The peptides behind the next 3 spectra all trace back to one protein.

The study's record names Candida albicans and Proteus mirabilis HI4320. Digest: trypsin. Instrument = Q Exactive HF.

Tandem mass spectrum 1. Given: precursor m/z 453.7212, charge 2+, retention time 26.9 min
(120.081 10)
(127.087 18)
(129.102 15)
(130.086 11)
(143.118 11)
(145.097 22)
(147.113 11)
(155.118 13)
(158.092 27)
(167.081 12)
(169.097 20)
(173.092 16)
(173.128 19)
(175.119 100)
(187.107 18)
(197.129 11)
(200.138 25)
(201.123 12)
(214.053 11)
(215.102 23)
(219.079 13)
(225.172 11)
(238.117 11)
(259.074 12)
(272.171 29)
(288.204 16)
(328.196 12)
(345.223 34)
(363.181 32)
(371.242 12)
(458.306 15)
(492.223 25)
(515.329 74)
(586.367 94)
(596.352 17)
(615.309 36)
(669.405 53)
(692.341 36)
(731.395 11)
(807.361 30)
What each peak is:
m/z 175.12: y1 +R
m/z 363.18: y3 +GM
m/z 492.22: y4 +E
m/z 692.34: y6 +SL
m/z 807.36: y7 +D
m/z 215.10: b2 +VD
m/z 158.09: y1-NH3
m/z 187.11: a2
Match: VDSLEGMR (99%)
Looks chimeric with: ATM(ox)AGLGLR [z=2] - b2 173.09, y2 288.20, y3 345.22, y4 458.31, y5 515.33, y6 586.37

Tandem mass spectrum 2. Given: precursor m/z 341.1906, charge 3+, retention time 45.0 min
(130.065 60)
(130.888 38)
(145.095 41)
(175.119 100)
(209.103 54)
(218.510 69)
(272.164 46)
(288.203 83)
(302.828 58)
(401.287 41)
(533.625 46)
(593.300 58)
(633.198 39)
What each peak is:
m/z 175.12: y1 +R
m/z 288.20: y2 +L
m/z 401.29: y3 +L
m/z 209.10: b2 +AH
Match: AHWEPLLR (99%)

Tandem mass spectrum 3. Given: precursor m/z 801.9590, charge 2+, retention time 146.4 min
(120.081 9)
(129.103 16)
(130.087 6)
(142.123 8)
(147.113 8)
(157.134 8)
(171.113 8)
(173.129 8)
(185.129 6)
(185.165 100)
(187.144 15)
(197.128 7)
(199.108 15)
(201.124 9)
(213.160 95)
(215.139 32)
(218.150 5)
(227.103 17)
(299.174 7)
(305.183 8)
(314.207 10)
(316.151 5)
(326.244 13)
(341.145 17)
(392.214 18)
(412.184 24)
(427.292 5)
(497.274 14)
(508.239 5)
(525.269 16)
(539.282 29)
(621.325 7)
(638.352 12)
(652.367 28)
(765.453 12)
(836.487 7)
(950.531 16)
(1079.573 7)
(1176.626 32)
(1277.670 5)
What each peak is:
m/z 147.11: y1 +K
m/z 218.15: y2 +A
m/z 305.18: y3 +S
m/z 392.21: y4 +S
m/z 539.28: y5 +F
m/z 652.37: y6 +L
m/z 765.45: y7 +L
m/z 836.49: y8 +A
m/z 950.53: y9 +N
m/z 1079.57: y10 +E
m/z 1176.63: y11 +P
m/z 1277.67: y12 +T
m/z 213.16: b2 +LV
m/z 326.24: b3 +L
m/z 427.29: b4 +T
m/z 129.10: y1-H2O
m/z 130.09: y1-NH3
m/z 201.12: y2-NH3
m/z 185.17: a2
m/z 157.13: AL-CO internal
m/z 171.11: TP-CO internal
m/z 185.13: AL internal
m/z 187.14: LT-CO internal
m/z 197.13: LT-H2O internal
m/z 199.11: TP internal
m/z 215.14: LT internal
m/z 227.10: PE internal
m/z 299.17: NAL internal
m/z 314.21: VLT internal
m/z 341.15: PEN internal
m/z 412.18: PENA internal
m/z 525.27: PENAL internal
m/z 638.35: PENALL internal
m/z 120.08: F immonium
Match: LVLTPENALLFSSAK (99%)

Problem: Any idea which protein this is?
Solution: Carbon-nitrogen hydrolase (PMI3637, B4EX36, Proteus mirabilis).

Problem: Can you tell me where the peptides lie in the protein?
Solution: LVLTPENALLFSSAK (37-51), AHWEPLLR (190-197), VDSLEGMR (251-258).

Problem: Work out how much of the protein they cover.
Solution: The peptides cover 31 of the 286 residues, i.e. 11%.